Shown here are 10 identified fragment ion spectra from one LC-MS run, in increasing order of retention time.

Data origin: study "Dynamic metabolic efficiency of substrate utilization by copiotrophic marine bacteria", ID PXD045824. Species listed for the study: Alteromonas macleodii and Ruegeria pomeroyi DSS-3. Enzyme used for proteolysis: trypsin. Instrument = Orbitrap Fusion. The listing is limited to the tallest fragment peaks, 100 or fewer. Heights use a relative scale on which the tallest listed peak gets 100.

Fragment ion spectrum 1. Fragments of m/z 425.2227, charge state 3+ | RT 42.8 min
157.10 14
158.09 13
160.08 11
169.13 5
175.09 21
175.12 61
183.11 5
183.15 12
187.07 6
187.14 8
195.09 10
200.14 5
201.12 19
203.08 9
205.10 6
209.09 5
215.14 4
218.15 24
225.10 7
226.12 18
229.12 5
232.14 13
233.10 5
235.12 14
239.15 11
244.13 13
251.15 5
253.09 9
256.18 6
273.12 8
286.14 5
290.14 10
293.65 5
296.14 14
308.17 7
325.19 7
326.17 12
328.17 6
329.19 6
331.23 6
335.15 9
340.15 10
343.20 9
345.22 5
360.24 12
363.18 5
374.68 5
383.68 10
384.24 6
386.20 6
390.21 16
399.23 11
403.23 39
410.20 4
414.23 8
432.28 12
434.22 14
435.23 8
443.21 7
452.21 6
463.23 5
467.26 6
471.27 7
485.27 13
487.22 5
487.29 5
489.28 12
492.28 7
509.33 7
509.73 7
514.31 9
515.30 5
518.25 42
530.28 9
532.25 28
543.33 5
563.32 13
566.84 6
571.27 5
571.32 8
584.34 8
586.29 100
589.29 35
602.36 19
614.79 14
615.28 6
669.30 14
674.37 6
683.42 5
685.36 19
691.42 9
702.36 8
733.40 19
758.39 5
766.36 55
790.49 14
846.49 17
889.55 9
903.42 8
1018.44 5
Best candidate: VRQSDVADLDR, 99%
PTMs: none; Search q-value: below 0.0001; Species: Ruegeria pomeroyi; Order not fixed by the main ion series: V1-R2
Explained peaks:
ion	m/z
y1-NH3	158.09
y1	175.12
b2-NH3	239.15
b2	256.18
y2-NH3	273.12
y5-H2O^2	286.14
y2	290.14
b5^2	293.65
b3	384.24
y3-NH3	386.20
y3	403.23
b4	471.27
int RQSD	487.22
y4	518.25
b5	586.29
y5	589.29
b6	685.36
Apparently also in the isolation window: AADKVVKMTIAK, 3+, precursor 425.59. Ions: y2 218.15, y3 331.23, y4 432.28, b5 485.27, y5 563.32, b6 584.34, y6 691.42, y7 790.49, y8 889.55

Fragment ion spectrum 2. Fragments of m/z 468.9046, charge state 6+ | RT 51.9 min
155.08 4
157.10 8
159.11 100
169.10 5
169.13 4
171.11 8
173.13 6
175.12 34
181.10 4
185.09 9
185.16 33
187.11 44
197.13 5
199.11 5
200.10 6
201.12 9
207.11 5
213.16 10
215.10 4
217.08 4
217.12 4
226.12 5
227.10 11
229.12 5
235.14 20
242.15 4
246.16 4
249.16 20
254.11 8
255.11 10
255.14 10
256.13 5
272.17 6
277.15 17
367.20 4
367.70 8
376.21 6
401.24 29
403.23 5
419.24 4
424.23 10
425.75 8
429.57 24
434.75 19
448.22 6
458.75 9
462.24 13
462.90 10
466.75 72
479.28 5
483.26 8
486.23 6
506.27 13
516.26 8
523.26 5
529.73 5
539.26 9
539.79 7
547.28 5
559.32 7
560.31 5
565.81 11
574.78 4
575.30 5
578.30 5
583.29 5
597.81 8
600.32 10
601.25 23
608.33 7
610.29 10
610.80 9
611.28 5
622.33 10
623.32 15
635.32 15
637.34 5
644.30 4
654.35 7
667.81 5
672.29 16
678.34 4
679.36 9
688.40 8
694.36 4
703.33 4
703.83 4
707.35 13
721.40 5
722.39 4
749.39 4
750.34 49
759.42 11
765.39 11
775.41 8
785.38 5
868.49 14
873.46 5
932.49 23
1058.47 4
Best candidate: IYAGTEHPHEAQAPEVLDVKSM(ox)NKK, 90%
PTMs: oxidation on M22; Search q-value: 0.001; Species: Ruegeria pomeroyi; Order not fixed by the main ion series: I1-Y2, A3-T5, E6-Q12, P14-V16, S21-K25
Explained peaks:
ion	m/z
a2	249.16
b2	277.15
y6-H2O^2	367.20
y6-NH3^2	367.70
y6^2	376.21
y7^2	425.75
y8^2	483.26
b5	506.27
y9^2	539.79
y5-CH4SO	559.32
y5	623.32
b12^2	667.81
b13^2	703.33
b13^2 isotope	703.83

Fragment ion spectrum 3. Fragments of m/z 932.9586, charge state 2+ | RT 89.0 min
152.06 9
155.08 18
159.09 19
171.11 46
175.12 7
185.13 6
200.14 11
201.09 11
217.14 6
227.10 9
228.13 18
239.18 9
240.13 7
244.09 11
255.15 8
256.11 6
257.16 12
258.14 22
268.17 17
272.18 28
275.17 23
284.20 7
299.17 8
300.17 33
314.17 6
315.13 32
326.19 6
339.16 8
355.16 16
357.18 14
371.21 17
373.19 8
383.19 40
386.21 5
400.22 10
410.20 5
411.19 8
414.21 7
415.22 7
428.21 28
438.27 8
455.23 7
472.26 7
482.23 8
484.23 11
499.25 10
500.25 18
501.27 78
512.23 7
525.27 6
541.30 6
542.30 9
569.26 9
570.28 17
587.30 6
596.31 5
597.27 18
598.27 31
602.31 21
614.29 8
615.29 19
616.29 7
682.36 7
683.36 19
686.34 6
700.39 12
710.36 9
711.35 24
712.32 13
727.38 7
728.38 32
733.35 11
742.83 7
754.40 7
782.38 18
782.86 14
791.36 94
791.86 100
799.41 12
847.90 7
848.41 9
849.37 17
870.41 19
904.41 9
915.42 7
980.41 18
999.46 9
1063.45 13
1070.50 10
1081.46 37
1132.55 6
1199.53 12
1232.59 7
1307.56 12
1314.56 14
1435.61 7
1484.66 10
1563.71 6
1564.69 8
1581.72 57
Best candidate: VAIPGLDEAEHMTPEQK, 99%
PTMs: none; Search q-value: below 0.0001; Species: Ruegeria pomeroyi; Order not fixed by the main ion series: V1-A2, P14-E15, Q16-K17
Explained peaks:
ion	m/z
b2	171.11
y2-H2O	257.16
y2-NH3	258.14
int IPG	268.17
y2	275.17
b3	284.20
int PEQ	355.16
int PGLD	383.19
y3-H2O	386.21
b5	438.27
y4-NH3	484.23
y4	501.27
int PGLDE	512.23
y5	602.31
y6	733.35
y13^2	742.83
y14-NH3^2	782.86
y14^2	791.36
y14^2 isotope	791.86
y15^2	847.90
y15^2 isotope	848.41
y7	870.41
y8	999.46
y9	1070.50
y10	1199.53
y11	1314.56
y13	1484.66
y14-H2O	1563.71
y14-NH3	1564.69
y14	1581.72

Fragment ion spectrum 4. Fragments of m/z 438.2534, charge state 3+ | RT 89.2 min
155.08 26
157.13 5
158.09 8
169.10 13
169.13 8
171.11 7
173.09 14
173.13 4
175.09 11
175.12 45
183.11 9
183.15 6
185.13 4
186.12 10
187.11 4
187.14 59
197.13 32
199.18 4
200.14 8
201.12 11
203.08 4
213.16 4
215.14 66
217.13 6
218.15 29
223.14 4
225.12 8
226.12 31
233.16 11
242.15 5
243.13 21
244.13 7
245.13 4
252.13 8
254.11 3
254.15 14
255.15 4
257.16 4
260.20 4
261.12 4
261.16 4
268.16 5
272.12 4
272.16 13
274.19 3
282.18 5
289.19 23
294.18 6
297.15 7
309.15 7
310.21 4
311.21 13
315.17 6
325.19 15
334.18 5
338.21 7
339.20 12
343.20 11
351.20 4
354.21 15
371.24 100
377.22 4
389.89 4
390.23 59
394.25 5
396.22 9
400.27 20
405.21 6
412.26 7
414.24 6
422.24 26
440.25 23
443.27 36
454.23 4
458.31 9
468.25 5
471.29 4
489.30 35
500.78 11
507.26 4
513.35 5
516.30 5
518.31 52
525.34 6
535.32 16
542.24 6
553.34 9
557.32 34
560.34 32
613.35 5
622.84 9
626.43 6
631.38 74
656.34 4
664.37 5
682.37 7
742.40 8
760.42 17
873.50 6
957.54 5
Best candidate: TLGPALEAAVTAAK, 99%
PTMs: none; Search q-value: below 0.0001; Species: Ruegeria pomeroyi; Order not fixed by the main ion series: T1-L2, P4-A5, A13-K14
Explained peaks:
ion	m/z
int GP	155.08
int AL-CO	157.13
int PA	169.10
int LG	171.11
int TA	173.09
int AL	185.13
y4-NH3^2	187.11
a2	187.14
b2-H2O	197.13
y2-H2O	200.14
y2-NH3	201.12
b2	215.14
y2	218.15
int LE-H2O	225.12
int GPA	226.12
int AAV	242.15
int LE	243.13
int TAA	244.13
int EAA-H2O	254.11
b3-H2O	254.15
int LGP	268.16
int EAA	272.12
b3	272.16
int PAL	282.18
y3	289.19
int LGPA	339.20
int AAVT	343.20
b4-H2O	351.20
y4	390.23
a5	412.26
b5-H2O	422.24
b5	440.25
y5-H2O	471.29
y5	489.30
a6	525.34
b6-H2O	535.32
b6	553.34
y6	560.34
b7-H2O	664.37
b7	682.37
y8-H2O	742.40
y8	760.42
y9	873.50

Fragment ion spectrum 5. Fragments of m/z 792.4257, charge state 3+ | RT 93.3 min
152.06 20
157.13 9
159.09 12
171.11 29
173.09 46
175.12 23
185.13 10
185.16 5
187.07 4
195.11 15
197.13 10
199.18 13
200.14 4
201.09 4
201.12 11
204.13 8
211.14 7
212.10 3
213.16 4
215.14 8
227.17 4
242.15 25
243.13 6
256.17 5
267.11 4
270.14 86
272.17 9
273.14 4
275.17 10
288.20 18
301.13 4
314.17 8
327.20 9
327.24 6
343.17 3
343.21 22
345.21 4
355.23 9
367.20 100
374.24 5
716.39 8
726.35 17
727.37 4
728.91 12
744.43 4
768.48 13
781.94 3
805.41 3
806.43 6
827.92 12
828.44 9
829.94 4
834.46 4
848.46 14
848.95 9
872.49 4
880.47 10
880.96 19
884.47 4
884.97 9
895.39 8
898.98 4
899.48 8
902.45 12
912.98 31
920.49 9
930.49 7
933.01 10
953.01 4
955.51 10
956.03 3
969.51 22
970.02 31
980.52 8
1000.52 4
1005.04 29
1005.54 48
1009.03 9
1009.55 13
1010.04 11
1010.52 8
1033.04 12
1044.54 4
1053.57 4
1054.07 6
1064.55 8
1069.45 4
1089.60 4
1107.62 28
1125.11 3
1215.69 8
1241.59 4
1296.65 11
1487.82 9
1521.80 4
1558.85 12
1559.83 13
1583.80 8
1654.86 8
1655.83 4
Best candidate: VAALAVSRPGANPPWAHELAPPPG, 99%
PTMs: none; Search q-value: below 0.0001; Species: Ruegeria pomeroyi; Order not fixed by the main ion series: V1-A2, A5-R8, P9-G10, A11-N12, P13-W15, P23-G24
Explained peaks:
ion	m/z
int AL-CO	157.13
Imm-W	159.09
b2	171.11
y2	173.09
int AL	185.13
int PP	195.11
int NP	212.10
int EL-CO	215.14
b3	242.15
int EL	243.13
int AAL	256.17
int HE	267.11
y3	270.14
int ELA	314.17
int AALA	327.20
a4	327.24
int VSR	343.21
b4	355.23
y4	367.20
y14^2	727.37
b8	768.48
b17^2	848.46
b18^2	912.98
b19^2	969.51
b19^2 isotope	970.02
b20^2	1005.04
b20^2 isotope	1005.54
b21-H2O^2	1044.54
b21^2	1053.57
b21^2 isotope	1054.07
b12-H2O	1089.60
b12	1107.62
b15	1487.82
b16	1558.85

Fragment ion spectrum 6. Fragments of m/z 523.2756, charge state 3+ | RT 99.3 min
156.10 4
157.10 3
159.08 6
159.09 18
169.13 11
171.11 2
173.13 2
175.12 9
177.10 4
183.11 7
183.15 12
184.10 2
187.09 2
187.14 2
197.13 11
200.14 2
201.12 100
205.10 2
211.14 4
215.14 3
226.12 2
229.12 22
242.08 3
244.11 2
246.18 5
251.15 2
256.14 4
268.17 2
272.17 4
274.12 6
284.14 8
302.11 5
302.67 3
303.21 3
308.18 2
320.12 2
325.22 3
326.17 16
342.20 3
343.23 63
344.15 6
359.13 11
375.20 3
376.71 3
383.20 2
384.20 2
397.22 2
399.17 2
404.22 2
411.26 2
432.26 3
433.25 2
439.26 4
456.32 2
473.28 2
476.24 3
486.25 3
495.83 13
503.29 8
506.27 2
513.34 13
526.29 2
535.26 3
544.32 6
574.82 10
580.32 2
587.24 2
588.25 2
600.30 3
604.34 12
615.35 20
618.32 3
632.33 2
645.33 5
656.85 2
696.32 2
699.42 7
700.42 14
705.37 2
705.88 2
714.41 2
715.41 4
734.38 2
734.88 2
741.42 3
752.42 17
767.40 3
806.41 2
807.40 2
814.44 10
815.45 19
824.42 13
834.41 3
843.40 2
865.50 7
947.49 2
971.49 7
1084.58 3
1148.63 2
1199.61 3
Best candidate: GTPLDLFGYTAERK, 90%
PTMs: none; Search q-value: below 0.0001; Species: Ruegeria pomeroyi; Order not fixed by the main ion series: G1-T2, R13-K14
Explained peaks:
ion	m/z
b2	159.08
y5^2	302.67
y2	303.21
y6-H2O^2	375.20
y6^2	384.20
y3	432.26
y8^2	486.25
y4	503.29
y10^2	600.30
y5	604.34
y11^2	656.85
y12^2	705.37
y12^2 isotope	705.88
y6	767.40
y7-H2O	806.41
y7-NH3	807.40
y7	824.42
y8	971.49
y9	1084.58
y10	1199.61
Apparently also in the isolation window: DLDWGIPVK, 2+, precursor 521.78. Ions: b2 229.12, y2 246.18, y3 343.23, b3 344.15, y4 456.32, y5 513.34, y6 699.42, y7 814.44

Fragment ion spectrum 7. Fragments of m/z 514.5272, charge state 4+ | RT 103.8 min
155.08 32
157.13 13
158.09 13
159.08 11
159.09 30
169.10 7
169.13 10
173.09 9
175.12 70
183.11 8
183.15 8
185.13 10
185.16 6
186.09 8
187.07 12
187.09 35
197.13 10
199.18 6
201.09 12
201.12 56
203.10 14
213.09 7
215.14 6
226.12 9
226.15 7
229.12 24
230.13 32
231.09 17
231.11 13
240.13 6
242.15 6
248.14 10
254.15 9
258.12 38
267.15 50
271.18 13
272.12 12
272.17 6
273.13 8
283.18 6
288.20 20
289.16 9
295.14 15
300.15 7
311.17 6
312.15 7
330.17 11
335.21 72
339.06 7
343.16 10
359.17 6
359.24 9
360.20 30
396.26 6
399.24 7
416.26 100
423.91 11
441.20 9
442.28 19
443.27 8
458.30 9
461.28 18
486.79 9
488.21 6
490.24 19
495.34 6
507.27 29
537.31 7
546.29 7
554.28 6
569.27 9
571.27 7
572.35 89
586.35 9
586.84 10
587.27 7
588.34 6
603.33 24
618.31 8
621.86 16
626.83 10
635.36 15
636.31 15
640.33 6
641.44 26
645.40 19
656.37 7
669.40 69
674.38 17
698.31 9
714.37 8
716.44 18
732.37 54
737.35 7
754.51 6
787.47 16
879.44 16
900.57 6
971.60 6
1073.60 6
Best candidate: AWTEVLDKAETAAPGVGALR, 99%
PTMs: none; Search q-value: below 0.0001; Species: Ruegeria pomeroyi; Order not fixed by the main ion series: A1-W2, V5-A13, G15-V16
Explained peaks:
ion	m/z
y1-NH3	158.09
Imm-W	159.09
y1	175.12
int APG	226.12
a2	230.13
int AAP	240.13
int GAL	242.15
int PGV	254.15
b2	258.12
y2-NH3	271.18
y2	288.20
int PGVG	311.17
int TEV-H2O	312.15
int TEV	330.17
y7^2	335.21
b3	359.17
y3	359.24
y4-NH3	399.24
y4	416.26
b4	488.21
b5-H2O	569.27
y6	572.35
y7	669.40

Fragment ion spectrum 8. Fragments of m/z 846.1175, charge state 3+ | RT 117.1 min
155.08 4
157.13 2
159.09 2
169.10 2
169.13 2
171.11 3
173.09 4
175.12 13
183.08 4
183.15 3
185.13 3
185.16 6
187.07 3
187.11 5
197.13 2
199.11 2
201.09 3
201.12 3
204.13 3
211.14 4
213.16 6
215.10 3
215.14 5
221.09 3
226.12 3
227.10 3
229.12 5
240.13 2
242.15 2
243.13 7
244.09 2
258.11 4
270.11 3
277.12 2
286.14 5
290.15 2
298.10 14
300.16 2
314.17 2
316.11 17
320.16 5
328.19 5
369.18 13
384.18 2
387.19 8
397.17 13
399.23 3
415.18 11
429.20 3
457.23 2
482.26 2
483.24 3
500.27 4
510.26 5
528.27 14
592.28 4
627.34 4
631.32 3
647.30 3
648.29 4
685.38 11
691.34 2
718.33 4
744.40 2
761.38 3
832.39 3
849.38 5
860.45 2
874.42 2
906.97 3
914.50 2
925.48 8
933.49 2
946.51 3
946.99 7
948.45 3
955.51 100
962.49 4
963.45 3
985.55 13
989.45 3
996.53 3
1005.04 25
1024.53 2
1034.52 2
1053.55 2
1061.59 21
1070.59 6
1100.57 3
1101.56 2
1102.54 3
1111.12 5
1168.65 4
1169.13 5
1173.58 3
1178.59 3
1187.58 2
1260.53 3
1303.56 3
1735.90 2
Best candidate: EADVLVPTLNDRIDAGLLAQAGER, 99%
PTMs: none; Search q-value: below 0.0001; Species: Ruegeria pomeroyi; Order not fixed by the main ion series: E1-A2, T8-D11, R12-I13, G16-L17, A19-E23
Explained peaks:
ion	m/z
int LA-CO	157.13
int VP-CO	169.13
int GL	171.11
a2	173.09
y1	175.12
b2-H2O	183.08
int LA	185.13
int VL-CO	185.16
int AD	187.07
int DV-CO	187.11
int VP	197.13
int PT	199.11
b2	201.09
int ID-CO	201.12
int VL	213.16
int DV	215.10
int TL	215.14
int ID	229.12
int AGL	242.15
int DAG	244.09
int AGE	258.11
int ADV	286.14
b3-H2O	298.10
int IDA	300.16
b3	316.11
int DVL	328.19
a4	387.19
b4-H2O	397.17
int ADVL	399.23
b4	415.18
a5	500.27
b5-H2O	510.26
b5	528.27
b6	627.34
y6	631.32
y13^2	685.38
y7	744.40
y17^2	906.97
y9	914.50
y18-H2O^2	946.51
y18-NH3^2	946.99
y18^2	955.51
y10	985.55
y19-NH3^2	996.53
y19^2	1005.04
y20^2	1061.59
y11	1100.57
y21^2	1111.12
y22^2	1168.65
Apparently also in the isolation window: GYVVAAGSANGPLALDQVMADADAAGK, 3+, precursor 844.75. Ions: y2 204.13, b2 221.09, b3 320.16, y7 647.30, y8 718.33, y9 849.38, y10 948.45

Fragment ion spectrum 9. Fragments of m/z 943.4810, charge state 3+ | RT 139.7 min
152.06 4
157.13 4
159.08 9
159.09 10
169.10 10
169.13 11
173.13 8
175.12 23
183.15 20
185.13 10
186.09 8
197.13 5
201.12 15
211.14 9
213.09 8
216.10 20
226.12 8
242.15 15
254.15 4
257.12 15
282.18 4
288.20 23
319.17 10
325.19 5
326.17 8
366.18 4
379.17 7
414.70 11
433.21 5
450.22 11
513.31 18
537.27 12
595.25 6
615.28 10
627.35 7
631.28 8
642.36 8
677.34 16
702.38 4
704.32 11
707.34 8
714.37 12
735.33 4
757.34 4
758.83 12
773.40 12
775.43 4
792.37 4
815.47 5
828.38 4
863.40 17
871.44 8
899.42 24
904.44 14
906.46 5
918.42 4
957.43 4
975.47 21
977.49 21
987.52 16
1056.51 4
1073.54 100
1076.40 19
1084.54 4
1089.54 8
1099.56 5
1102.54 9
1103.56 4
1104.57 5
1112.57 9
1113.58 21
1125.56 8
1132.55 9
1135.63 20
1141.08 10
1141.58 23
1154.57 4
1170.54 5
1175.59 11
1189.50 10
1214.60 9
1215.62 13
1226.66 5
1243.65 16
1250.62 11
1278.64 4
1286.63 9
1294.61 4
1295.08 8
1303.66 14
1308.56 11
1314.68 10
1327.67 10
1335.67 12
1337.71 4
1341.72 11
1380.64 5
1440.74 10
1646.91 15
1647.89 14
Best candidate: KGQEALSPINMGDALGASLAMMEPQLR, 90%
PTMs: none; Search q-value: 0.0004; Species: Ruegeria pomeroyi; Order not fixed by the main ion series: K1-L6, P8-L15, G16-A17, S18-L19, P24-Q25
Explained peaks:
ion	m/z
b2-NH3	169.10
y1	175.12
y2	288.20
y4	513.31
b6	627.35
y5	642.36
b7	714.37
y6	773.40
y7	904.44
y8	975.47
y10	1175.59
y12-NH3	1286.63
y12	1303.66

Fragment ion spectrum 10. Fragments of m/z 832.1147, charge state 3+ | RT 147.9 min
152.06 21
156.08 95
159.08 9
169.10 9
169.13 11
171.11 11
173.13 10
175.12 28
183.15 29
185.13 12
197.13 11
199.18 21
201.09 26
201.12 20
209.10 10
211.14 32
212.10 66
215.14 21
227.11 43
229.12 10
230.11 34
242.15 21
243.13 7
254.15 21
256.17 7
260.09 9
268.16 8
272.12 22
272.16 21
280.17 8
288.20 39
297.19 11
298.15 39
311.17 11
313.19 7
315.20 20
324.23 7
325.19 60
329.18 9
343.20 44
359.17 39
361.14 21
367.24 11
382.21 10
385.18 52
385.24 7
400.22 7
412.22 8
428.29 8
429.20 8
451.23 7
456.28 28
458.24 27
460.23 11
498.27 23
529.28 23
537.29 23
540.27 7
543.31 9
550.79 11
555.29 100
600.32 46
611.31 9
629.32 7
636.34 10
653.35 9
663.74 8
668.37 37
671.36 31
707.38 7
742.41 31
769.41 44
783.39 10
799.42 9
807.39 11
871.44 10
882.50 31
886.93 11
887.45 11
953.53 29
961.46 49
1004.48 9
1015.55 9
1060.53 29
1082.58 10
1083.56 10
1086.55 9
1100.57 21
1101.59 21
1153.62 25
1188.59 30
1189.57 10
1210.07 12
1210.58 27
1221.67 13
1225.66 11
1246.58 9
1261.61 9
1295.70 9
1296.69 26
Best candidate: AASLISGAAPNFVAAAEALTIGLSAAH, 99%
PTMs: none; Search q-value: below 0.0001; Species: Ruegeria pomeroyi; Order not fixed by the main ion series: A1-S3, G7-A8, P10-F12
Explained peaks:
ion	m/z
y1	156.08
int AS	159.08
int AP	169.10
int VA	171.11
int SL-CO	173.13
int AL	185.13
int LT-H2O	197.13
int AE	201.09
int SL	201.12
y2-H2O	209.10
b3-H2O	212.10
int LT	215.14
y2	227.11
b3	230.11
int VAA	242.15
int ASL-H2O	254.15
int AAE	272.12
int ASL	272.16
y3	298.15
int VAAA	313.19
a4	315.20
b4-H2O	325.19
int ISGA	329.18
b4	343.20
int PNF	359.17
y4	385.18
int ASLI	385.24
a5	428.29
b5	456.28
int PNFV	458.24
y5	498.27
b6	543.31
y6	555.29
b8-H2O	653.35
y7	668.37
b8	671.36
b9	742.41
y8	769.41
y9	882.50
y10	953.53
y11	1082.58
b12-NH3	1083.56
b12	1100.57
y12	1153.62
y14	1295.70